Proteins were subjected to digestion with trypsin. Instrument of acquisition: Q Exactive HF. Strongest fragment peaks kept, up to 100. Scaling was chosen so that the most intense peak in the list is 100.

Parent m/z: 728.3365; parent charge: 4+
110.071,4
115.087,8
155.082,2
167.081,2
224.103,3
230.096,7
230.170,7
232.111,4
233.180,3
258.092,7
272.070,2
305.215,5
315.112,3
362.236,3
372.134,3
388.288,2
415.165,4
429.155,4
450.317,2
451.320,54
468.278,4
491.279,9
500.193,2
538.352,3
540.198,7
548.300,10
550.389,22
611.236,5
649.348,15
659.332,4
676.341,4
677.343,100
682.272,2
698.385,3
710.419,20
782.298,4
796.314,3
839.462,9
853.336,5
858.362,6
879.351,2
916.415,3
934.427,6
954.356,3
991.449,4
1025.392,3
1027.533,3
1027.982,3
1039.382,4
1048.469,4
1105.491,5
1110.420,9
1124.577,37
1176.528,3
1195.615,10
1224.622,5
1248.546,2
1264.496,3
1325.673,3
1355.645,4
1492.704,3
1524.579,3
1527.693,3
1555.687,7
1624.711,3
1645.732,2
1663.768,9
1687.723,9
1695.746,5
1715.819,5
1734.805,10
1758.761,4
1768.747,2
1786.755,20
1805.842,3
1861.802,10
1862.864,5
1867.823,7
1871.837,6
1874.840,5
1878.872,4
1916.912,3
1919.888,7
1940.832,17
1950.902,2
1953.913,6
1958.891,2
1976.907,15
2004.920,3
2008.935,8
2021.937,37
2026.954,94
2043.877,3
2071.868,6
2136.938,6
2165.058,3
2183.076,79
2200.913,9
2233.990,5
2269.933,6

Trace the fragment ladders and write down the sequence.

Precursor: m/z 728.3365; charge: 4+; neutral mass: 2909.317 Da.

y ions, from the C-terminus, starting at water plus a proton (19.018):
y1 451.320: +432.302 = K(+304.21)
y2 550.389: +99.069 = V
y3 710.419: +160.030 = C(+57.02)
y4 839.462: +129.043 = E
y6 1027.533: +188.071 = a gap (could be G + M, or S + T, in either order)
y7 1124.577: +97.044 = P
y8 1195.615: +71.038 = A
y9 1355.645: +160.030 = C(+57.02)
y10 1492.704: +137.059 = H
y? 1663.768: +171.064 = a gap (could be G + N, in either order)
y? 1734.805: +71.037 = A
y? 1805.842: +71.037 = A
y? 1862.864: +57.022 = G
y? 1919.888: +57.024 = G
y? 1976.907: +57.019 = G
y? 2136.938: +160.031 = C(+57.02)
y? 2233.990: +97.052 = P
Last y -> MH+ (whole peptide): 676.33 = a gap of unknown composition

b series from the N-terminal end, starting value H+ (1.007):
b1 362.236: +361.229 = G with the terminal +304.21
b2 491.279: +129.043 = E
b3 548.300: +57.021 = G
b4 677.343: +129.043 = E
b6 934.427: +257.084 = a gap (could be C(+57.02) + P, or E + Q, in either order)
b7 991.449: +57.022 = G
b8 1048.469: +57.020 = G
b9 1105.491: +57.022 = G
b10 1176.528: +71.037 = A
b? 1555.687: +379.159 = a gap of unknown composition
b? 1786.755: +231.068 = a gap (could be A + C(+57.02), in either order)
b? 1940.832: +154.077 = a gap (could be G + P, in either order)
b? 2071.868: +131.036 = M
b? 2200.913: +129.045 = E
Interval from the last b ion to the full peptide (MH+ less H2O): 691.40 = a gap of unknown composition

Joining the ladders at b 1940.832 and y 1027.533: 57.03 = G

Sequence with mass gaps: (+304.21)-GEGEPC(+57.02)GGGAA<gap 171.064>HC(+57.02)APGMEC(+57.02)VK(+304.21).

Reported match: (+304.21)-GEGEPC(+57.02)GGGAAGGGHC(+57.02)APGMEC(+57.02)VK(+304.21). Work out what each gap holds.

GGG accounts for the 171.064 gap (calc. 171.064).
Peptide mass: 2909.317 Da (calculated).

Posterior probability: 0.99
Fragment matches: 451.320 -> y1; 550.389 -> y2; 710.419 -> y3; 839.462 -> y4; 1027.533 -> y6; 1124.577 -> y7; 1195.615 -> y8; 1355.645 -> y9; 1492.704 -> y10; 1663.768 -> y13; 1734.805 -> y14; 1805.842 -> y15; 1862.864 -> y16; 1919.888 -> y17; 1976.907 -> y18; 2136.938 -> y19; 2233.990 -> y20; 362.236 -> b1; 491.279 -> b2; 548.300 -> b3; 677.343 -> b4; 934.427 -> b6; 991.449 -> b7; 1048.469 -> b8; 1105.491 -> b9; 1176.528 -> b10; 1555.687 -> b15; 858.362 -> b16^2+; 1786.755 -> b17; 1940.832 -> b19; 2071.868 -> b20; 2200.913 -> b21; 1958.891 -> y18-H2O; 659.332 -> b4-H2O; 916.415 -> b6-H2O; 1768.747 -> b17-H2O; 649.348 -> a4; 1527.693 -> a15; 1758.761 -> a17; 2043.877 -> a20; 155.082 -> PG internal; 230.096 -> PC(+57.02)-CO internal; 258.092 -> PC(+57.02) internal; 315.112 -> PC(+57.02)G internal; 372.134 -> PC(+57.02)GG internal; 415.165 -> PGME internal; 429.155 -> PC(+57.02)GGG internal; 500.193 -> PC(+57.02)GGGA internal; 110.071 -> imm H; 305.215 -> whole tag